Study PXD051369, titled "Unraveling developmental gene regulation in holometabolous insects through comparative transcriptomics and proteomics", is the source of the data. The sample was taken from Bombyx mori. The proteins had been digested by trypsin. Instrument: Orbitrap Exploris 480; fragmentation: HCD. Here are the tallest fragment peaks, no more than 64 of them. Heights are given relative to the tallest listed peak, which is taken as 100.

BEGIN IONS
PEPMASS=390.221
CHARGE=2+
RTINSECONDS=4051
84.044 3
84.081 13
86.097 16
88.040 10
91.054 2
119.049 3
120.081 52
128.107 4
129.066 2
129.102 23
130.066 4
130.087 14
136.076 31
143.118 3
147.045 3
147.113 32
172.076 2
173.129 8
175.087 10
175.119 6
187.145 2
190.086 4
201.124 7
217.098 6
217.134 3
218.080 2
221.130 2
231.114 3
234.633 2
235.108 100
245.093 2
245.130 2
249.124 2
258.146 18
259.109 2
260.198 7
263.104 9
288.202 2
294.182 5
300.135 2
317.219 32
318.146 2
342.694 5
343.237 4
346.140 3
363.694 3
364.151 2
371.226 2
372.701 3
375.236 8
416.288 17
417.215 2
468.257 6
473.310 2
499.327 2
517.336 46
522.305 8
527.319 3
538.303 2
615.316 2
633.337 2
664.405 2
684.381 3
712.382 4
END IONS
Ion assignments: y1 = 147.113, y2 = 260.198, y3 = 317.219, y4 = 416.288, y5 = 517.336, y6 = 664.405, b2 = 263.104, b3 = 364.151, y1-18 = 129.102, y1-17 = 130.087, y5-18 = 499.327, b2-18 = 245.093, b3-18 = 346.140, b6-18 = 615.316, a1 = 88.040, a2 = 235.108, TV-28 internal = 173.129, TV internal = 201.124, FT-28 internal = 221.130, FT-18 internal = 231.114, FT internal = 249.124, TVG internal = 258.146, imm(K-17) = 84.081, imm(L/I) = 86.097, imm(F) = 120.081
Proposed sequence: DFTVGLK (high, 90%)
Modified residues: none | Theoretical neutral mass: 778.4225 Da | Explained intensity: 72% | Backbone bonds with an ion: 6 of 6